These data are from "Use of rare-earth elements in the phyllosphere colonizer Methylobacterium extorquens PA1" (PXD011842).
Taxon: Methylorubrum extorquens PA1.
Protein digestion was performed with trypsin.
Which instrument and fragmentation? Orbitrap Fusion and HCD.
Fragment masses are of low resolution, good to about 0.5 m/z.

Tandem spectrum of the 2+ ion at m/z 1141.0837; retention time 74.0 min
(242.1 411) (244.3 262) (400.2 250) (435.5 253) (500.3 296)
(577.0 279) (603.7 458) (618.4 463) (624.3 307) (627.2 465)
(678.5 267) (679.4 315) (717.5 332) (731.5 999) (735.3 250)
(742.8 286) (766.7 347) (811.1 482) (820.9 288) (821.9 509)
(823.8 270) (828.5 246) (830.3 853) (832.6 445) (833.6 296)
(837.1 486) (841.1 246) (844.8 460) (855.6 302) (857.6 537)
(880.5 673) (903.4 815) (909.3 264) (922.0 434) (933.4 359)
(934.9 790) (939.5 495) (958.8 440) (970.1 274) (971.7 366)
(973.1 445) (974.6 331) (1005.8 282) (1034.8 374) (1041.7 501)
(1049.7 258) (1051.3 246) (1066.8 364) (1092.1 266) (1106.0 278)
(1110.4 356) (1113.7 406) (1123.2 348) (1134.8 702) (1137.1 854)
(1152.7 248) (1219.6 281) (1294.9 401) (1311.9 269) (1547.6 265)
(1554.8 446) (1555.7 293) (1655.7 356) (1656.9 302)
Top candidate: AGDAVVLTGWGVGETHLGGLSER, 90%
Mods: none; Calculated mass: 2280.1499 Da; Intensity explained: 17%; Cleavages seen: 7 of 22; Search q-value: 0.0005; Precursor neutral mass: 2280.153 Da; Stretches of unproven order: G2-D3, A4-L7, G9-W10, G11-H16, G18-R23
Fragment matches:
* 244.3 = b3
* 618.4 = y6
* 731.5 = y7
* 828.5 = y16^2+
* 832.6 = b17^2+
* 1106.0 = y22^2+
* 1311.9 = y13
* 1554.8 = y15
* 1555.7 = y15 isotope
* 1655.7 = y16
* 1656.9 = y16 isotope